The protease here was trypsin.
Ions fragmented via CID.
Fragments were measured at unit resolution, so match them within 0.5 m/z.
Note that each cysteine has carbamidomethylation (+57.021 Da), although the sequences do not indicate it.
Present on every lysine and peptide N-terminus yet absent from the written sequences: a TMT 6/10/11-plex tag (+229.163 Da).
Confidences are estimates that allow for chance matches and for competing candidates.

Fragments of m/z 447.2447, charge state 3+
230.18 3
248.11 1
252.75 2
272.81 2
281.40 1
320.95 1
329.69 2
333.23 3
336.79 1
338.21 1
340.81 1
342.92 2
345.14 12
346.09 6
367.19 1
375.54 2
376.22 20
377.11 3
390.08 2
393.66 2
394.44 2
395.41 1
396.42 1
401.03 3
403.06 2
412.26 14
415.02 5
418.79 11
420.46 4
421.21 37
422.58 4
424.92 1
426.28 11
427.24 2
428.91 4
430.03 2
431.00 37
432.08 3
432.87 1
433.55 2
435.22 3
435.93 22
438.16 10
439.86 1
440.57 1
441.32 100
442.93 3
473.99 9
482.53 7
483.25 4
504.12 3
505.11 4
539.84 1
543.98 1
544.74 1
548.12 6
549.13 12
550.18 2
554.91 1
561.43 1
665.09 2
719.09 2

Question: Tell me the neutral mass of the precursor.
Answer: 1338.712 Da, calculated as (m/z − 1.00728) × 3.

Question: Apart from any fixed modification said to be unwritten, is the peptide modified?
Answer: No modifications to list.

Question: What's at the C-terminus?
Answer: Lysine [K].

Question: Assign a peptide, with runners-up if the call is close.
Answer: GAFCNGQK
Match confidence: 0.98

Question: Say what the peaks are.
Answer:
376.22	y1
377.11	y1 13C
390.08	b5++
418.79	b6++
441.32	precursor-H2O+++
473.99	b7-H2O++ or b7-NH3++
504.12	y2
505.11	b3

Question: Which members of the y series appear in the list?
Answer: y1 and y2.

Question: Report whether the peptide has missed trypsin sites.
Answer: Count: 0.